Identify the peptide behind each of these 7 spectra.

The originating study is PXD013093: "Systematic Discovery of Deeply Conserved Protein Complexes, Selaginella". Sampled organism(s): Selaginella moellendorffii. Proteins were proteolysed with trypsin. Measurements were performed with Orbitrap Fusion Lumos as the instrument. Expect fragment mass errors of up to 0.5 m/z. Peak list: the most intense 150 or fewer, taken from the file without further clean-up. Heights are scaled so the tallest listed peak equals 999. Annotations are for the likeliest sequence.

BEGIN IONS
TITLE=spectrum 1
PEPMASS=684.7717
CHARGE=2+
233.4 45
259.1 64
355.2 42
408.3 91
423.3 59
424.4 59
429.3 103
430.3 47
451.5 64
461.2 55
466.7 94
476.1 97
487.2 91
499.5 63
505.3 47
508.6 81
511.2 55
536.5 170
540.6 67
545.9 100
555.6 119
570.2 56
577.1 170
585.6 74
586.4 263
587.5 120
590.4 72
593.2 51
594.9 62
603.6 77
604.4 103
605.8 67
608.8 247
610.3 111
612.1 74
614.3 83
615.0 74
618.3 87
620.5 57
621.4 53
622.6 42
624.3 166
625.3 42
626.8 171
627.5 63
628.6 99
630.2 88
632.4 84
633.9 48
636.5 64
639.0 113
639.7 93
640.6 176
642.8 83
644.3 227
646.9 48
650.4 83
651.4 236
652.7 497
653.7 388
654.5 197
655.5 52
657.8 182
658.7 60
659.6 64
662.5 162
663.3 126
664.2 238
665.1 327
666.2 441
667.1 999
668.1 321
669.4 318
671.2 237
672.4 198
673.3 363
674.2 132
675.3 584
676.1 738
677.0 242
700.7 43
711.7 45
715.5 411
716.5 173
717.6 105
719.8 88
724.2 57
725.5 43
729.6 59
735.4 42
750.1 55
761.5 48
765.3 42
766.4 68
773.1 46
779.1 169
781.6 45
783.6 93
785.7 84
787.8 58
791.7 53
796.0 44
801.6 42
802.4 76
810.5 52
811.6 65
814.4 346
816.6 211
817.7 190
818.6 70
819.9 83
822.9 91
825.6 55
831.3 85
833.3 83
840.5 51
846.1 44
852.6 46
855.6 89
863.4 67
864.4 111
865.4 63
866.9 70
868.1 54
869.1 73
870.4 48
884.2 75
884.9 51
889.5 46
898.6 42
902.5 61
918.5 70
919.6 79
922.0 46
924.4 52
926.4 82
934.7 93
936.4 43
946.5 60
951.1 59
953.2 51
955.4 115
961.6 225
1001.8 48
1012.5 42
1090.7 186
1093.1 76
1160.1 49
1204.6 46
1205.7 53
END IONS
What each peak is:
precursor-H2O++	676.1
y5	715.5
y6	814.4
y4	586.4
y7	961.6
y8	1090.7
y5 13C	716.5
y4 13C	587.5
y8++	545.9
b6	783.6
b3	408.3
b5-H2O	636.5
b7	946.5
y3	423.3
y9	1205.7
b9-H2O	1204.6
Candidates:
1) YDEM(+15.99)VEYM(+15.99)EK (confidence 0.99)

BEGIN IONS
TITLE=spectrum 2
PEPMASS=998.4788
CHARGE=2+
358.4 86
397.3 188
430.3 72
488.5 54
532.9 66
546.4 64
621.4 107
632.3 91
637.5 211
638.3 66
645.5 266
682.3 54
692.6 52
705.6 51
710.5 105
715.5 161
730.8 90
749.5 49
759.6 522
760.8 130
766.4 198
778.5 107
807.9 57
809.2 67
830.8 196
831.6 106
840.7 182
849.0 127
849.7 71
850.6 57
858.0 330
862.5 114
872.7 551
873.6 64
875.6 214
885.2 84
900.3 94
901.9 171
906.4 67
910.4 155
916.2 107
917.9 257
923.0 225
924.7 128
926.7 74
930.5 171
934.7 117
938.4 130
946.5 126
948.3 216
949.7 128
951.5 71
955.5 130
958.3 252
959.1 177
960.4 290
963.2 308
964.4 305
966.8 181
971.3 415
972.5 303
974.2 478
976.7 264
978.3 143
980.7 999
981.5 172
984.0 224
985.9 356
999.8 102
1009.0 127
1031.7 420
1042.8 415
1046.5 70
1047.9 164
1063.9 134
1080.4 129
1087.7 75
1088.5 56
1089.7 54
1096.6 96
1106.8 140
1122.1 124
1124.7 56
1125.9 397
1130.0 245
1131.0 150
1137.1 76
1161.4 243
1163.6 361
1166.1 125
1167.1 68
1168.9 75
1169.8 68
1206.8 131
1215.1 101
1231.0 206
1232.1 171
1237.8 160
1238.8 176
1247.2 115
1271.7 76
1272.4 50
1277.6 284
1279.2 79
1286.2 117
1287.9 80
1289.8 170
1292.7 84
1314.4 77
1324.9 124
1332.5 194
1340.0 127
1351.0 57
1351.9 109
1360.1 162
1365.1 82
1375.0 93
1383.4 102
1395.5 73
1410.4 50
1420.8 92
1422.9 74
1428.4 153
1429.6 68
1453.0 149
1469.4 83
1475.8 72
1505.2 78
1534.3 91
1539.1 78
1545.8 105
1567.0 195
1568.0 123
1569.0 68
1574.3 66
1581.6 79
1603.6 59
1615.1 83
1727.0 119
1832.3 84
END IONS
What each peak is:
y8	872.7
y7	759.6
y10	1042.8
y9	985.9
y18++	963.2
y6	645.5
b6	637.5
b7	766.4
b15	1567.0
b12	1237.8
y7 13C	760.8
b15 13C	1568.0
y17++	934.7
b13	1351.9
b8-H2O	849.7
b6 13C	638.3
y8 13C	873.6
b11	1124.7
Candidates:
1) AGESEYETSGIINTNPVSK (confidence 0.99)

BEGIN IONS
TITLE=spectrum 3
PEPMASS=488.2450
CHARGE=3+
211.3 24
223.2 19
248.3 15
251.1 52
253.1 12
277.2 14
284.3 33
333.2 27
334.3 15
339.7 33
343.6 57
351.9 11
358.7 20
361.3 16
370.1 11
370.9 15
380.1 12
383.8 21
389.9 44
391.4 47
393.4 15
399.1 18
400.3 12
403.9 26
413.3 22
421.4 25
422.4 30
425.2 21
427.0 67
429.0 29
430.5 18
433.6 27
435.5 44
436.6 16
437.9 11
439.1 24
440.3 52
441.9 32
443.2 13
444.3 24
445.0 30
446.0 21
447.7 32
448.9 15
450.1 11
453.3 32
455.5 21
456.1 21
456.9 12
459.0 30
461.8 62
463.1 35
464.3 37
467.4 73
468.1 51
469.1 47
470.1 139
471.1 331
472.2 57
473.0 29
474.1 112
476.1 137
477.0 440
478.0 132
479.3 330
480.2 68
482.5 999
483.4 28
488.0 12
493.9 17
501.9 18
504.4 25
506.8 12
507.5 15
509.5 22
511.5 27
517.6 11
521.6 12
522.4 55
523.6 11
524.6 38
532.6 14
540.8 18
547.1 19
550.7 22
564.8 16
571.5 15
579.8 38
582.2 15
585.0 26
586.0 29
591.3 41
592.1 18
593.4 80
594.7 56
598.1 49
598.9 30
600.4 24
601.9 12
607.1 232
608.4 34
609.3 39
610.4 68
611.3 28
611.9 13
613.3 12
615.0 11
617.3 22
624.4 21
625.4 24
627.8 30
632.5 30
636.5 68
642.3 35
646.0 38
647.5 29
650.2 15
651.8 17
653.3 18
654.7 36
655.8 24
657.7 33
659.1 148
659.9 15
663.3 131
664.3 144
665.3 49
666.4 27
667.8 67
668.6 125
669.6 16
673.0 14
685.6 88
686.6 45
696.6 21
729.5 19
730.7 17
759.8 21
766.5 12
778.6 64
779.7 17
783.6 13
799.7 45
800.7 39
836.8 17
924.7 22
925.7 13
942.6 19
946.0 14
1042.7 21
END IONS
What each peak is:
precursor-H2O+++	482.5
b8++	471.1
b4	479.3
y10++	607.1
b11++	659.1
b6	664.3
y11++	663.3
y5	685.6
b5	593.4
b4 13C	480.2
b7	778.6
b2	251.1
b6 13C	665.3
y5 13C	686.6
y2	284.3
y3	421.4
b7 13C	779.7
Candidates:
1) HLLDNANYTHHK (confidence 0.99)

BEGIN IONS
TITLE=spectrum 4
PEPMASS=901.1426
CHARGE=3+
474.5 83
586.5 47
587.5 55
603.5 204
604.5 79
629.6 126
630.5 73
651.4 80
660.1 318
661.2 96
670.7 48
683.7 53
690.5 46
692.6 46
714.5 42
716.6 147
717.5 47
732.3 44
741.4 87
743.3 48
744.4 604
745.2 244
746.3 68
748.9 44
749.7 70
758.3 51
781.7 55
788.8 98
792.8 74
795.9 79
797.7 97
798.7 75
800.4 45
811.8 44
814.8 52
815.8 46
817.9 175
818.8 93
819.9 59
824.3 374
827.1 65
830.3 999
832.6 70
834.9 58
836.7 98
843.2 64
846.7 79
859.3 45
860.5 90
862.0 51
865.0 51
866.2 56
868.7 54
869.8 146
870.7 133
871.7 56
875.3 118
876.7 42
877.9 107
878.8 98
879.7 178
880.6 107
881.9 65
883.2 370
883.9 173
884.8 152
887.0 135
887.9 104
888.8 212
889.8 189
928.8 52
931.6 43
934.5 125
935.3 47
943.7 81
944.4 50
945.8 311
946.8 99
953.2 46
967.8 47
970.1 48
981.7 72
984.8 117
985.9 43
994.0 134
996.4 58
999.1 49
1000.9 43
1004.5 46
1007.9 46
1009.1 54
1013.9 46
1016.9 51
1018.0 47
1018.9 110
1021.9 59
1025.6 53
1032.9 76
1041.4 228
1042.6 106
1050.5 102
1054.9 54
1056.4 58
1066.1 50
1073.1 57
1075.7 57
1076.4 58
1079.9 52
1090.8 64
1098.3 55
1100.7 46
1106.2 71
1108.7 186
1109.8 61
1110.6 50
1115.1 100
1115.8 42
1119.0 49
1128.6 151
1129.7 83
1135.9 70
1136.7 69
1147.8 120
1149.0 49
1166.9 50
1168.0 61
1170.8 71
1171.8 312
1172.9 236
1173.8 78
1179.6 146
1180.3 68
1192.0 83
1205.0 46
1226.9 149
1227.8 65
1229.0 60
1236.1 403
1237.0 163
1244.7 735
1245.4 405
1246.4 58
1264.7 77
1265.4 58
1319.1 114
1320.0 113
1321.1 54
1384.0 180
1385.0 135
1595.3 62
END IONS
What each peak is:
b23++	1236.1
y12++	660.1
y9	945.8
b20-H2O++	1041.4
y8	888.8
y5	603.5
y10	1108.7
b13	1384.0
b23-H2O++	1226.9
y6	716.6
b22++	1179.6
a8	869.8
b13 13C	1385.0
b18-H2O++	934.5
b19-H2O++ or a9	984.8
y12	1319.1
y12 13C	1320.0
b20++	1050.5
b21++	1115.1
y9 13C	946.8
b15-H2O++	788.8
b15++ or y22+++	797.7
y4	474.5
y5 13C	604.5
y10 13C	1109.8
y6 13C	717.5
Candidates:
1) TIPLEIMVDGDKAPIYGATLEELGR (confidence 0.90)

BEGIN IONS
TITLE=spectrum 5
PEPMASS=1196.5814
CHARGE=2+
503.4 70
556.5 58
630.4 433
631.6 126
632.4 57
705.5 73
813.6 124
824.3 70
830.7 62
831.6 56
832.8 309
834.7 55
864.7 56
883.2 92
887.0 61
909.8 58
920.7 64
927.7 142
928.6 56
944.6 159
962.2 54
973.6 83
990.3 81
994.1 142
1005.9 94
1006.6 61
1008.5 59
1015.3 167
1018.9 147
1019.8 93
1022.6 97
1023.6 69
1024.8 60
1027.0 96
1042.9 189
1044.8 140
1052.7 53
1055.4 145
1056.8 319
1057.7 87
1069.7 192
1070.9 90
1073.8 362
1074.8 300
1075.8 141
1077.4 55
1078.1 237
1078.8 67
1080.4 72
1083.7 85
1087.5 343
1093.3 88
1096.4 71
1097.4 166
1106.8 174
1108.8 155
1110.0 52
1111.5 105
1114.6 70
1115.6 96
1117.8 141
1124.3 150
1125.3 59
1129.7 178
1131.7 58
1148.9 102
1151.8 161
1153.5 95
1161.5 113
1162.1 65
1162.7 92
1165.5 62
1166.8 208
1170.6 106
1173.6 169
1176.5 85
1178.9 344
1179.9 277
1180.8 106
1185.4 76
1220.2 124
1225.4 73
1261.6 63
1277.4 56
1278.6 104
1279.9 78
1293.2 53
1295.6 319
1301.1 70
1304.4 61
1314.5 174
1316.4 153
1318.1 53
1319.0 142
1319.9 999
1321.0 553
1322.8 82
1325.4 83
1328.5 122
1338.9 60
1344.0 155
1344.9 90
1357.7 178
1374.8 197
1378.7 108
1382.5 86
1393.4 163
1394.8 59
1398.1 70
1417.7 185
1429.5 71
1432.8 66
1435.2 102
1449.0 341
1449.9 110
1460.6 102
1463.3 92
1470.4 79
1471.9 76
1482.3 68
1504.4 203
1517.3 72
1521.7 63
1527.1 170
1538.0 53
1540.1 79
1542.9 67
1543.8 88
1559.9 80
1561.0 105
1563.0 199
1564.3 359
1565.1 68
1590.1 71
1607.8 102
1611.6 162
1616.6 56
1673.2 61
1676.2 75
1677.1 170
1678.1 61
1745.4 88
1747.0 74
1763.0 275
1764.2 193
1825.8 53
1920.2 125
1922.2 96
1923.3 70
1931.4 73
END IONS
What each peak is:
y12	1319.9
y12 13C	1321.0
y6	630.4
b9	1073.8
y13	1449.0
b9-NH3	1056.8
y8	832.8
b9 13C	1074.8
b15	1763.0
y14	1563.0
b12	1374.8
b15 13C	1764.2
b8	944.6
y9	1018.9
b8-NH3	927.7
y6 13C	631.6
b7-NH3	813.6
y13 13C	1449.9
b13	1561.0
y9 13C	1019.8
b9-NH3 13C	1057.7
y15	1676.2
b13-H2O	1542.9
b7	830.7
b8-NH3 13C	928.6
Candidates:
1) NLFDNILNEPGFWSDPSSAIR (confidence 0.90)

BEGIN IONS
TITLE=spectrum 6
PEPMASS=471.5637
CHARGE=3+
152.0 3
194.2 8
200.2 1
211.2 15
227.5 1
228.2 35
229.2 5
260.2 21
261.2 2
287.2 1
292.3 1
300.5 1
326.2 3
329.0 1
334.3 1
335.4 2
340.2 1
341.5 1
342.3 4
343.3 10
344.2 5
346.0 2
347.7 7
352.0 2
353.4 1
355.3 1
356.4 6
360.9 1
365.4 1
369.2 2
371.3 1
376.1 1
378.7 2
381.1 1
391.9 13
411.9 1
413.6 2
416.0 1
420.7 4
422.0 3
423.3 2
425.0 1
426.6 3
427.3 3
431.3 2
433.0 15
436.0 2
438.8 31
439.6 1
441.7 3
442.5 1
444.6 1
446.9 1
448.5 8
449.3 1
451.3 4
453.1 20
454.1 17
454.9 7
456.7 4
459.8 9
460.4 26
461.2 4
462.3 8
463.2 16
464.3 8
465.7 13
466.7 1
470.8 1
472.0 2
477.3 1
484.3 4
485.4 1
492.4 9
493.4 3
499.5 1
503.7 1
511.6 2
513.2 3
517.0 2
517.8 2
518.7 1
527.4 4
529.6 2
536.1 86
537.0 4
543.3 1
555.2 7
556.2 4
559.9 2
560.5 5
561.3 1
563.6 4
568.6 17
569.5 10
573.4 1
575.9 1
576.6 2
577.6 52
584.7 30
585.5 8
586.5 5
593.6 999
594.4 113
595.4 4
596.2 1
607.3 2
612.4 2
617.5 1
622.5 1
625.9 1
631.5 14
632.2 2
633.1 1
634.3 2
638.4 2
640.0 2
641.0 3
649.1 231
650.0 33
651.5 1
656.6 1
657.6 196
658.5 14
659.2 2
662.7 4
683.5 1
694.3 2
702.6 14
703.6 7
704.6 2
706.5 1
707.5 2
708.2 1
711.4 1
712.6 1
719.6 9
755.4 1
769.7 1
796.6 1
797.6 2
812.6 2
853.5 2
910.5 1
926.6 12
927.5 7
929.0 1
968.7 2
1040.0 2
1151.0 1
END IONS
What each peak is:
y12++	593.6
y13++	657.6
y11++	536.1
b12++	577.6
b2	228.2
y13+++	438.8
y2	260.2
Candidates:
1) VQDSSGHAANGELK (confidence 0.90)

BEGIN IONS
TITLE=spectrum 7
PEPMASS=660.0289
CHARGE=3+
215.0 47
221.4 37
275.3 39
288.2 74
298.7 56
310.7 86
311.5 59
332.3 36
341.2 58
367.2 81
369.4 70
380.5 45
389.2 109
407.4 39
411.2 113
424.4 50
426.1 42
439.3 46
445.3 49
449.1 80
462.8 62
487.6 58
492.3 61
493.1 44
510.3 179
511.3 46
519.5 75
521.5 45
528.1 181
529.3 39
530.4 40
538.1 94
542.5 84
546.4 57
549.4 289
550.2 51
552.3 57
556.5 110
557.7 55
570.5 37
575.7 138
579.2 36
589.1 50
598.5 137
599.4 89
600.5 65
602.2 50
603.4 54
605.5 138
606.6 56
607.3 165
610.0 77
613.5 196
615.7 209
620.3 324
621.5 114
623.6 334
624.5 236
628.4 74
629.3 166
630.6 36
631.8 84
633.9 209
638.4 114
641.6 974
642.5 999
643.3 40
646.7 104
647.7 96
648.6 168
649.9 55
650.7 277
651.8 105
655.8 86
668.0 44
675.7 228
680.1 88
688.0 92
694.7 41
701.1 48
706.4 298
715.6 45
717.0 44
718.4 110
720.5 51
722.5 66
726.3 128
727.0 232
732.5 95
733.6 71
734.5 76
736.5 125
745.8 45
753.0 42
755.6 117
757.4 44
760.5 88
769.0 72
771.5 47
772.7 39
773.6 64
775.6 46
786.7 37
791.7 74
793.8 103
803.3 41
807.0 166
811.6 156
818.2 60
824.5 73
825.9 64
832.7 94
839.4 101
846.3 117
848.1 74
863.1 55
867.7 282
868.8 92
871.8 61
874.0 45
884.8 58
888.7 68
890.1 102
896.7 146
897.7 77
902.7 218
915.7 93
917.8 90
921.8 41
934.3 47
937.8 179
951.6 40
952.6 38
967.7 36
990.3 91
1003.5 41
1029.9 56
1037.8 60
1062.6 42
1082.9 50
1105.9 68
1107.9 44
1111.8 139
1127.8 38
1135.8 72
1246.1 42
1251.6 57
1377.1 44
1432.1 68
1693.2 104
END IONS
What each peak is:
b6	641.6
b11++	623.6
y5	620.3
y4	549.4
b8 or y15++	867.7
b16++	902.7
b5-H2O	510.3
y7	896.7
y9	1111.8
y12++	726.3
b7-H2O	736.5
b15++	846.3
y5 13C	621.5
b4-H2O	411.2
y9++	556.5
b12++	680.1
y7 13C	897.7
y2	288.2
b5-H2O 13C	511.3
y13++	775.6
Candidates:
1) EDIAVILISQYIANM(+15.99)IR (confidence 0.99)